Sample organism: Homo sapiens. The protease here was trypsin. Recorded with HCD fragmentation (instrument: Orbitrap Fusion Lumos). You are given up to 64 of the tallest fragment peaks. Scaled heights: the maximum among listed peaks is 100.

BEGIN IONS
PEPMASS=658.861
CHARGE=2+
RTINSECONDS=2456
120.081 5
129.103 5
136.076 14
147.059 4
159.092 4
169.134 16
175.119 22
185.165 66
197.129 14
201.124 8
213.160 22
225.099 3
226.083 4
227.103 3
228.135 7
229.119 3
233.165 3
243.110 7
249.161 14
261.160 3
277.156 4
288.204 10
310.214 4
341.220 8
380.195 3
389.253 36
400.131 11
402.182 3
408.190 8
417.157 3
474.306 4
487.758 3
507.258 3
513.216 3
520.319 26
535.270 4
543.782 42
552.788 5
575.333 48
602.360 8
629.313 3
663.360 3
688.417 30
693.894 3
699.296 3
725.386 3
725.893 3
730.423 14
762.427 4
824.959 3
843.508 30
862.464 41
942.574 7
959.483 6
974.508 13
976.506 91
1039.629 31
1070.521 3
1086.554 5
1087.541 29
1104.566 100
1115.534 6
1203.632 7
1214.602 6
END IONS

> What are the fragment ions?
175.119	y1
288.204	y2
389.253	y3
575.333	y4
688.417	y5
862.464	y6
976.506	y7
1104.566	y8
552.788	y8^2
1203.632	y9
213.160	b2
341.220	b3
629.313	b5
959.483	y7-NH3
1086.554	y8-H2O
1087.541	y8-NH3
543.782	y8-H2O^2
185.165	a2
228.135	VQ internal
243.110	QN internal
402.182	NC(pam)L internal
417.157	QNC(pam) internal
159.092	imm. W

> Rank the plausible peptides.
LVQNC(pam)LWTLR - fairly high

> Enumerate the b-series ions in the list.
b2, b3 and b5.

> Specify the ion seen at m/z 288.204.
The ion at m/z 288.204 is y2, corresponding to the last 2 residues (LR), charge 1+.

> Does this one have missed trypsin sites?
Missed sites: 0.

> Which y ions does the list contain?
y1, y2, y3, y4, y5, y6, y7, y8 and y9.